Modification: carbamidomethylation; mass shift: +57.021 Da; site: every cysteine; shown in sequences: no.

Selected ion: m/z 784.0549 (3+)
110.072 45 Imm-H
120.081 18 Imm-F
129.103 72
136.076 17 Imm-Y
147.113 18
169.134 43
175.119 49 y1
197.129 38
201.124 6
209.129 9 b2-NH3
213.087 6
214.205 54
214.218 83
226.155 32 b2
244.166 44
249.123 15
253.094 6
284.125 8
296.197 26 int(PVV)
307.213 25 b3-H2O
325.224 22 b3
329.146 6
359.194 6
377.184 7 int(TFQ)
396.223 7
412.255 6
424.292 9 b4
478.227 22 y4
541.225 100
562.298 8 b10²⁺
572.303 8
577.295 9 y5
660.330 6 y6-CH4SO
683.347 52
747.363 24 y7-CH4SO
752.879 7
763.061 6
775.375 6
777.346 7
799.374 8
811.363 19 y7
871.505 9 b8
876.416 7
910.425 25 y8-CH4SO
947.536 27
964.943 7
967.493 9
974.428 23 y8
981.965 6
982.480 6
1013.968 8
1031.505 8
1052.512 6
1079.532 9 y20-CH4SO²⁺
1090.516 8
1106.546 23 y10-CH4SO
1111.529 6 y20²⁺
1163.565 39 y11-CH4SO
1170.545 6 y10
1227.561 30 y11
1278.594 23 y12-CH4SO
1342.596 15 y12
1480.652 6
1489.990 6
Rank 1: KPVVTFQAHDGPVYSM(ox)VSTDR [99%]
Modified residues: oxidation on M16; Theoretical neutral mass: 2349.1423 Da; Precursor mass error: +0.2 ppm; Intensity explained: 44%; Bond coverage: 13 of 20; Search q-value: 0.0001; Protein match: THO complex subunit 6 (THOC6, Q86W42); Neutral mass: 2349.143 Da

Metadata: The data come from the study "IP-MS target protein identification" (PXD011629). Conditions of this sample: material: SDS-PAGE gel band of immunoprecipitate; treatment: immunoprecipitation with monoclonal antibody; extract: antibody pull-down, in-gel digest. The peptides come from proteins digested with trypsin. Fragment ions were generated by HCD.